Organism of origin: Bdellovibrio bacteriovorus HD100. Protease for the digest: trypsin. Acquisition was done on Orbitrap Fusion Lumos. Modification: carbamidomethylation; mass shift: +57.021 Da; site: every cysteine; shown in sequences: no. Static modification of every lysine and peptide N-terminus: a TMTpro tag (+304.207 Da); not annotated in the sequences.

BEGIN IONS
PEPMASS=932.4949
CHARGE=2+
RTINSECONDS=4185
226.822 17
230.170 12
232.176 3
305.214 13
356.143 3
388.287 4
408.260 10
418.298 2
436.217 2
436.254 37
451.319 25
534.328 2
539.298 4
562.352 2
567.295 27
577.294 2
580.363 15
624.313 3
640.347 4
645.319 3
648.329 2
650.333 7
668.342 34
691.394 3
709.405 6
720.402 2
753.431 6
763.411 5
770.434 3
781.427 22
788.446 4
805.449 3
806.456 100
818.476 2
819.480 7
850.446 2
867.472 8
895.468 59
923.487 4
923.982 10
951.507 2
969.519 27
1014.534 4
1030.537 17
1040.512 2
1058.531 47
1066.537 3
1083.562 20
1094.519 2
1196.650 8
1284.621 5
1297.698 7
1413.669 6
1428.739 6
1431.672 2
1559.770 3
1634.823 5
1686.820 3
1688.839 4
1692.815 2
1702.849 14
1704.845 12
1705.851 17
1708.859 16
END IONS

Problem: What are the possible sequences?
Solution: {"MMTLNYPEEK": "confident"}

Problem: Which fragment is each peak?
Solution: whole tag = 305.214, PEE internal = 356.143, a1 = 408.260, b1 = 436.254, y1 = 451.319, a2 = 539.298, y2-H2O = 562.352, b2 = 567.295, y2 = 580.363, a3 = 640.347, b3-H2O = 650.333, b3 = 668.342, y3-H2O = 691.394, y3 = 709.405, a4 = 753.431, b4-H2O = 763.411, b4 = 781.427, y4-H2O = 788.446, y4 = 806.456, a5 = 867.472, b5 = 895.468, precursor-H2O++ = 923.487, precursor-NH3++ = 923.982, y5-H2O = 951.507, y5 = 969.519, a6 = 1030.537, b6-H2O = 1040.512, b6 = 1058.531, y6-NH3 = 1066.537, y6 = 1083.562, y7 = 1196.650, b8 = 1284.621, y8 = 1297.698, b9 = 1413.669, y9 = 1428.739

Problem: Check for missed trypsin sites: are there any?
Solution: Zero.